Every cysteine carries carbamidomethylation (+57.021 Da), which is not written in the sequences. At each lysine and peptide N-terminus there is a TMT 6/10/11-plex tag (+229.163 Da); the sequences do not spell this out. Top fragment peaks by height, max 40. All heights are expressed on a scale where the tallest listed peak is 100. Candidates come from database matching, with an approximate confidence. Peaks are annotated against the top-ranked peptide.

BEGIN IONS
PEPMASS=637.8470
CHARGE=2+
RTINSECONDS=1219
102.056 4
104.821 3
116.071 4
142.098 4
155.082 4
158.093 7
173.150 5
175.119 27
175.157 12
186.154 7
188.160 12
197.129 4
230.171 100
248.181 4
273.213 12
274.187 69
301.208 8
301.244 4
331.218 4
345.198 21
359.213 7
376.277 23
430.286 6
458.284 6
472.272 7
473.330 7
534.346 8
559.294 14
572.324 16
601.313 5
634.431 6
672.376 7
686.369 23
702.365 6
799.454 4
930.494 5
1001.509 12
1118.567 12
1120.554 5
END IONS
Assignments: 175.119 y1+ +R; 274.187 y2+ +V; 930.494 y8+; 345.198 b1+ +D; 458.284 b2+ +L; 572.324 b3+ +N; 686.369 b4+ +N; 799.454 b5+ +I; 1001.509 b7+ +SD; 158.093 y1-NH3+; 430.286 a2+; 230.171 cleaved tag
ID: DLNNISDVR
Confidence: very high, 99%
Error: -2.7 ppm
Matched intensity: 60%
Bonds covered: 7 of 8
Protein match: inorganic diphosphatase (ppa1b, Q568N9)
Residues: 169-177
Taxon: Danio rerio
Order taken from the database: S6-D7

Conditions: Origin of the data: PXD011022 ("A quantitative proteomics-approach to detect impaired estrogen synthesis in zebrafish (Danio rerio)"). The origin of the sample is Danio rerio. Experimental condition: material: testis; time: 21 days exposure. Digestion was done with trypsin. Which instrument? Q Exactive.